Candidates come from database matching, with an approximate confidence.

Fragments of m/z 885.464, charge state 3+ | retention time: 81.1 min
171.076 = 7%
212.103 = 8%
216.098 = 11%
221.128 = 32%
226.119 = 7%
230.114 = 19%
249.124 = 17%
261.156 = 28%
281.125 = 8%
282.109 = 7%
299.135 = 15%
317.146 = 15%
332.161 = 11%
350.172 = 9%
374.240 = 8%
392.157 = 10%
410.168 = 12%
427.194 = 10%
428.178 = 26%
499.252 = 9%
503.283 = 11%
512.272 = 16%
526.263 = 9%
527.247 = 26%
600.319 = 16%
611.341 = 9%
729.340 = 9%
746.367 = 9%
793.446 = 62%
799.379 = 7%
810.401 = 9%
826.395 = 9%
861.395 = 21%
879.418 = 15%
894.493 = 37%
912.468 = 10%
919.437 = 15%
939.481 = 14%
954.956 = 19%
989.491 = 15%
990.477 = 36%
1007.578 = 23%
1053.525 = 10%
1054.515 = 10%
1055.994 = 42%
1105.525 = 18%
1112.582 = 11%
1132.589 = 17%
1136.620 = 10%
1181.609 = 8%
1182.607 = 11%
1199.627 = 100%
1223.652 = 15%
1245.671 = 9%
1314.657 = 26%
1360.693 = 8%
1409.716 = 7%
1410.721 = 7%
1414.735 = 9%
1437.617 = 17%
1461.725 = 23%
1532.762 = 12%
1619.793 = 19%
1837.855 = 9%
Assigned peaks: no assignments
Proposed peptides: unidentified
Measured neutral mass: 2653.370 Da

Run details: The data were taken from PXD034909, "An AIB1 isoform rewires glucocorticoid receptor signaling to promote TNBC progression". Taxon: Homo sapiens. The study examines alternative splicing of the NCOA3/AIB1 coactivator and identifies a murine isoform lacking exon 5 (AIB1∆5). The isoform was expressed in HEK-293T cells, immunoprecipitated with an AIB1 antibody and analysed by mass spectrometry to map its N-terminal start site. Recorded for this sample: strain: HEK-293T; material: cells; genotype: transient overexpression of murine AIB1 exon 5 skipped isoform (AIB1∆5); time: 24 h after transfection; treatment: pull-down with anti-AIB1 antibody; extract: AIB1 immunoprecipitate. Cleavage enzyme: trypsin. Tandem mass spectra were obtained on Orbitrap Fusion Lumos by means of HCD fragmentation.